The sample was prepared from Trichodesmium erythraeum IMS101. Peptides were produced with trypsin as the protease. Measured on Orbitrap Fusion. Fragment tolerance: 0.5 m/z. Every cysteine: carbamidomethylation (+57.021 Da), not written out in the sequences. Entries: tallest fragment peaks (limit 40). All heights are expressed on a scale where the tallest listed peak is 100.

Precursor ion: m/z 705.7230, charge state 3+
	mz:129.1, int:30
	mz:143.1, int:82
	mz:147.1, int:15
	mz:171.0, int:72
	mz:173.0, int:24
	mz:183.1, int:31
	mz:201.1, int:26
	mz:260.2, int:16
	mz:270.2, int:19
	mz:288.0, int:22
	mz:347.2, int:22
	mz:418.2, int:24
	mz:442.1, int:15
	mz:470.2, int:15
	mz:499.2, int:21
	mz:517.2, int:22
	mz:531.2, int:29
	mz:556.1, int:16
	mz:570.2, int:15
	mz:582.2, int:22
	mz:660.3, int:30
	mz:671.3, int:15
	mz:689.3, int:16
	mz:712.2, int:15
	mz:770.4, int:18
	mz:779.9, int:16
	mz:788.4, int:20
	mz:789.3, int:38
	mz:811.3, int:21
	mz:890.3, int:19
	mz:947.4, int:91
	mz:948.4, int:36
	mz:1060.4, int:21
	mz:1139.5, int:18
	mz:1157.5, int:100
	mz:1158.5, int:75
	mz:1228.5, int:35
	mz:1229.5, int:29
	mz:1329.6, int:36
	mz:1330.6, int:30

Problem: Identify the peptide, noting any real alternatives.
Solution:
  AVVTADTKTAPIGTEELASLK - firm, 99%

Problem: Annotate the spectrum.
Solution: {"147.1": "y1", "260.2": "y2", "347.2": "y3", "418.2": "y4", "660.3": "y6", "789.3": "y7", "890.3": "y8", "947.4": "y9", "1060.4": "y10", "1157.5": "y11", "1228.5": "y12", "1329.6": "y13", "779.9": "y15^2", "582.2": "y17^3", "171.0": "b2", "270.2": "b3", "442.1": "b5", "1139.5": "y11-18", "570.2": "y11-18^2", "143.1": "a2", "531.2": "y5 or y10^2", "948.4": "y9 isotope", "1158.5": "y11 isotope", "1229.5": "y12 isotope", "1330.6": "y13 isotope"}

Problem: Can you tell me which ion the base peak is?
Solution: m/z 1157.5 is y11: the last 11 residues (PIGTEELASLK), charge 1+.